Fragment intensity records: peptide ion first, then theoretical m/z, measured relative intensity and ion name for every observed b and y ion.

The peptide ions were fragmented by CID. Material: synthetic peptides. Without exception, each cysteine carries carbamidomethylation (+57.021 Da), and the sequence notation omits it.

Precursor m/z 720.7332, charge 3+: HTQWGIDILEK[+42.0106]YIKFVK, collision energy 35
239.114	16	b2
246.181	10	y2
261.176	5	y4²⁺
277.130	1	b4²⁺
305.640	12	b5²⁺
317.718	8	y5²⁺
367.172	4	b3
393.250	45	y3
399.250	2	y6²⁺
419.696	16	b7²⁺
476.238	10	b8²⁺
484.302	24	y7²⁺
521.345	35	y4
532.780	19	b9²⁺
548.824	10	y8²⁺
553.252	14	b4
597.301	9	b10²⁺
605.366	75	y9²⁺
610.273	21	b5
634.429	57	y5
661.908	51	y10²⁺
682.354	33	b11²⁺
763.886	27	b12²⁺
775.963	6	y12²⁺
797.492	43	y6
804.474	28	y13²⁺
820.428	67	b13²⁺
838.384	36	b7
884.475	38	b14²⁺
897.514	54	y14²⁺
951.468	44	b8
958.009	71	b15²⁺
961.543	100	y15²⁺
967.598	53	y7
1007.543	61	b16²⁺
1012.067	57	y16²⁺
1064.552	16	b9
1096.640	44	y8
1193.595	28	b10
1209.724	8	y9
1322.808	8	y10
1363.700	11	b11
1526.764	7	b12
1550.919	1	y12
1607.941	2	y13
1639.848	7	b13

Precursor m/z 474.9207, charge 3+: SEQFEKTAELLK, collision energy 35
217.082	22	b2
260.197	1	y2
337.708	3	y6²⁺
345.140	4	b3
373.281	4	y3
375.177	3	b6²⁺
401.755	7	y7²⁺
425.701	3	b7²⁺
461.219	2	b8²⁺
466.277	7	y8²⁺
492.209	2	b4
502.324	10	y4
539.811	25	y9²⁺
573.361	8	y5
582.283	2	b10²⁺
603.840	100	y10²⁺
621.251	5	b5
668.361	11	y11²⁺
674.408	10	y6
749.346	2	b6

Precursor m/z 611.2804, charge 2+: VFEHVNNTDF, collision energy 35
247.144	2	b2
281.113	13	y2
382.161	5	y3
420.704	3	b7²⁺
471.227	3	b8²⁺
496.204	3	y4
513.246	4	b4
528.741	100	b9²⁺
561.746	1	y9²⁺
709.315	2	y6
726.357	8	b6
840.400	13	b7
846.374	2	y7
941.448	24	b8
975.417	4	y8
1056.474	22	b9

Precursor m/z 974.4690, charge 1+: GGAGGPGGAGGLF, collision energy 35
397.183	3	b6
454.204	7	b7
511.226	13	b8
521.272	7	y6
582.263	8	b9
639.284	11	b10
675.346	84	y8
696.306	11	b11
732.367	46	y9
789.389	63	y10
809.390	100	b12
860.426	28	y11
917.448	14	y12

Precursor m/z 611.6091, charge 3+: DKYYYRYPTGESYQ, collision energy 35
310.140	2	y2
397.172	1	y3
445.214	1	b6²⁺
526.745	2	b7²⁺
625.796	1	b9²⁺
718.828	10	b11²⁺
762.344	17	b12²⁺
843.875	100	b13²⁺

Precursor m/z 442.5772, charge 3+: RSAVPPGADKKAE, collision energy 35
148.060	1	y1
219.098	2	y2
238.147	3	y4²⁺
256.153	8	b5²⁺
295.661	2	y5²⁺
315.178	3	b3
331.179	4	y6²⁺
333.190	2	b7²⁺
347.193	4	y3
359.690	1	y7²⁺
408.217	14	y8²⁺
414.246	100	b4
426.222	3	b9²⁺
456.743	45	y9²⁺
475.287	5	y4
511.299	3	b5
554.317	7	b11²⁺
585.312	1	y12²⁺
589.836	5	b12²⁺
590.314	11	y5
661.352	3	y6
665.373	4	b7
718.373	13	y7
815.426	20	y8
851.437	3	b9
912.479	1	y9

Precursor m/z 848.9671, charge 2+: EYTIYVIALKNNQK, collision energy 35
275.171	7	y2
293.113	4	b2
389.214	6	y3
394.161	7	b3
464.782	3	y8²⁺
503.257	37	y4
507.245	5	b4
514.317	2	y9²⁺
595.848	12	y10²⁺
631.352	46	y5
652.390	35	y11²⁺
654.864	2	b11²⁺
670.308	10	b5
702.914	30	y12²⁺
711.885	2	b12²⁺
744.436	53	y6
769.377	13	b6
775.914	7	b13²⁺
784.446	11	y13²⁺
815.473	93	y7
882.461	7	b7
928.557	100	y8
953.498	13	b8
1027.626	66	y9
1066.582	9	b9
1190.689	73	y10
1194.677	2	b10
1303.773	8	y11
1308.720	5	b11
1404.821	6	y12
1422.763	5	b12
1550.821	5	b13

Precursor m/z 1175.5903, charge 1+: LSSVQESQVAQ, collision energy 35
445.241	1	y4
515.282	4	b5
532.273	3	y5
644.325	5	b6
661.315	3	y6
731.357	4	b7
789.374	10	y7
859.416	21	b8
888.442	4	y8
958.484	100	b9
975.474	4	y9
1029.521	71	b10

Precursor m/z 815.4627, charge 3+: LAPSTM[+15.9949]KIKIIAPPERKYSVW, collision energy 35
532.780	3	y8²⁺
550.331	28	b10²⁺
581.306	34	y9²⁺
617.296	6	b6
642.391	9	b12²⁺
729.909	6	y12²⁺
739.444	3	b14²⁺
745.391	3	b7
793.956	100	y13²⁺
803.965	12	b15²⁺
946.064	3	b17²⁺
1027.595	3	b18²⁺
1038.587	6	y17²⁺
1064.552	6	y8
1071.111	6	b19²⁺
1082.103	6	y18²⁺
1099.654	12	b10
1120.645	6	b20²⁺
1130.630	44	y19²⁺
1161.605	37	y9
1232.642	9	y10
1283.776	6	b12

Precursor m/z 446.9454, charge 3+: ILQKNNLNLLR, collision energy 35
175.119	5	y1
201.147	2	y3²⁺
227.175	1	b2
242.168	20	b4²⁺
258.169	5	y4²⁺
288.203	12	y2
355.234	2	b3
356.211	39	b6²⁺
371.732	1	y6²⁺
401.287	1	y3
412.753	16	b7²⁺
469.775	12	b8²⁺
483.329	3	b4
492.801	15	y8²⁺
515.330	100	y4
526.317	5	b9²⁺
556.830	6	y9²⁺
582.859	19	b10²⁺
597.372	2	b5
613.372	27	y10²⁺
711.415	4	b6
824.499	6	b7

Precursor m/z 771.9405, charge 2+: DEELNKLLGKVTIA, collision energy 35
245.077	12	b2
304.187	3	y3
351.231	1	y7²⁺
374.119	27	b3
403.255	4	y4
407.773	1	y8²⁺
471.821	2	y9²⁺
478.258	2	b8²⁺
487.203	14	b4
528.842	3	y10²⁺
531.350	7	y5
570.817	10	b10²⁺
585.384	13	y11²⁺
588.372	37	y6
601.246	14	b5
620.351	26	b11²⁺
649.906	31	y12²⁺
670.875	29	b12²⁺
701.456	27	y7
714.427	40	y13²⁺
727.417	56	b13²⁺
729.341	18	b6
814.540	24	y8
842.425	43	b7
942.635	16	y9
955.509	100	b8
1012.531	22	b9
1056.678	20	y10
1140.626	34	b10
1169.762	6	y11
1239.694	26	b11
1298.804	3	y12
1340.742	5	b12

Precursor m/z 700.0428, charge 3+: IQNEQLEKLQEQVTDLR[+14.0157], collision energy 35
242.150	6	b2
302.219	23	y2
356.193	3	b3
373.214	9	y6²⁺
417.246	6	y3
437.735	2	y7²⁺
485.235	5	b4
492.261	4	b8²⁺
501.764	4	y8²⁺
518.293	27	y4
548.803	8	b9²⁺
558.306	7	y9²⁺
612.833	18	b10²⁺
613.294	19	b5
617.362	22	y5
622.354	13	y10²⁺
677.354	35	b11²⁺
686.875	24	y11²⁺
726.378	5	b6
741.383	12	b12²⁺
743.417	8	y12²⁺
745.420	16	y6
790.918	17	b13²⁺
807.446	11	y13²⁺
841.441	10	b14²⁺
855.421	9	b7
871.968	10	y14²⁺
874.463	17	y7
898.955	21	b15²⁺
928.989	100	y15²⁺
955.497	4	b16²⁺
983.516	6	b8
993.019	4	y16²⁺
1002.521	5	y8
1096.600	5	b9
1115.605	4	y9
1224.658	4	b10

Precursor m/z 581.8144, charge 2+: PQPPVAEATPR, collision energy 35
226.119	16	b2
469.259	100	y9²⁺
573.299	6	y5
840.457	3	y8
937.510	65	y9

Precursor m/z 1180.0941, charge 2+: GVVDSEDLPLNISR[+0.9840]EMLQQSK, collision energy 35
362.203	2	y3
490.262	6	y4
587.267	2	b6
603.346	7	y5
702.294	7	b7
734.387	9	y6
815.378	32	b8
829.451	2	y14²⁺
863.429	16	y7
912.431	2	b9
995.002	5	y17²⁺
1020.514	6	y8
1025.515	9	b10
1052.515	3	y18²⁺
1102.049	2	y19²⁺
1107.041	1	b20²⁺
1107.546	37	y9
1139.558	4	b11
1220.630	9	y10
1252.642	21	b12
1334.673	23	y11
1339.674	4	b13
1447.757	2	y12
1496.759	2	b14
1544.810	100	y13
1625.802	3	b15
1657.894	9	y14
1756.842	4	b16
1772.921	4	y15
1869.926	4	b17
1901.964	1	y16
1997.985	3	b18